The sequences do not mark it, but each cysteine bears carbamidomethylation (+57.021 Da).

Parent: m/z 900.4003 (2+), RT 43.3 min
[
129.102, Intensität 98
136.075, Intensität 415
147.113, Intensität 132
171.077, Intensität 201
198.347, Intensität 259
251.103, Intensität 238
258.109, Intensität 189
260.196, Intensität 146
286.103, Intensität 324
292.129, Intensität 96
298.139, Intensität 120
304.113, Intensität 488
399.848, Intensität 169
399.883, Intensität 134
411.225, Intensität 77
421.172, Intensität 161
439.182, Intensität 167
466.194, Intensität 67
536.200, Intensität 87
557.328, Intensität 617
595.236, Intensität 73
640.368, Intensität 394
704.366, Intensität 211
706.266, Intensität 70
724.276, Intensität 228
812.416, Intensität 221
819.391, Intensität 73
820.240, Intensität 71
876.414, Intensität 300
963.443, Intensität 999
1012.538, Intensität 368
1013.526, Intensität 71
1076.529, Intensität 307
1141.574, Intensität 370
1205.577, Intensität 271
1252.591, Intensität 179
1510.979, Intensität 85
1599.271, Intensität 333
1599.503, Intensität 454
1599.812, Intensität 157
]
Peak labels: 147.113 y1 +K, 260.196 y2 +L, 557.328 y5 +PAE, 704.366 y6 +M[Oxidation], 819.391 y7 +D, 876.414 y8 +G, 963.443 y9 +S, 1076.529 y10 +I, 1205.577 y11 +E, 304.113 b3 +STD, 595.236 b5 +YQ, 724.276 b6 +E, 129.102 y1-H2O, 640.368 y6-CH4SO, 812.416 y8-CH4SO, 1141.574 y11-CH4SO, 171.077 b2-H2O, 286.103 b3-H2O, 706.266 b6-H2O, 258.109 QE internal, 292.129 YQ internal, 298.139 PAE internal, 411.225 PAEL internal, 421.172 YQE internal, 536.200 DYQE internal, 136.075 imm Y
Call: STDYQEISGDM[Oxidation]PAELK
Reliability: firm, 99%
Modified residues: oxidation on M11
Error: -3.9 ppm
Share of listed intensity explained: 71%
Bond coverage: 10 of 15
Residues whose order the peaks leave open: S1-D3, Y4-Q5, P12-E14

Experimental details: Species sampled: Schistosoma mansoni. Sample conditions: material: esophageal fragment of adult worm; time: adult, 45 days after mouse infection. Protease: trypsin. Data acquired on Q Exactive HF.